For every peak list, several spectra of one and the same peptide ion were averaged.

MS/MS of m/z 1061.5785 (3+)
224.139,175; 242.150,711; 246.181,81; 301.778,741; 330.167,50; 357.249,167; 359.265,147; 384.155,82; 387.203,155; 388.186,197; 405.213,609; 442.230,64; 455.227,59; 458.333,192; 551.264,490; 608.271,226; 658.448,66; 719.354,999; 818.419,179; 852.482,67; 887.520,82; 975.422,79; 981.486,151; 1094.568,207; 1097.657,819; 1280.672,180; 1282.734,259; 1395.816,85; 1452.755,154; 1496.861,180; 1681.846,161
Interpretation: QLYYGVSGGVLAHANGVTLGQPLNDTVVLVK, highly likely
Modifications: none | Formula: C144H232N38O43 | Monoisotopic mass: 3181.7135 Da | Explained intensity: 52% | From protein: Outer membrane usher protein FimD (fimD, P30130) | Species: Escherichia coli | Residues whose order the peaks leave open: Q1-L2, Y4-V17, G20-Q21, P22-L23, N24-D25, T26-V27, V30-K31
Interpreted peaks:
224.14 → b2-H2O
242.15 → b2
246.18 → y2
359.27 → y3
384.16 → internal-YYG
387.20 → b3-H2O
388.19 → b3-NH3
405.21 → b3
458.33 → y4
608.27 → b5-NH3
658.45 → y6
887.52 → y8
1097.66 → y10
1282.73 → y12
1395.82 → y13
1496.86 → y14

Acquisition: The sample under study is from Escherichia coli. These are HCD spectra.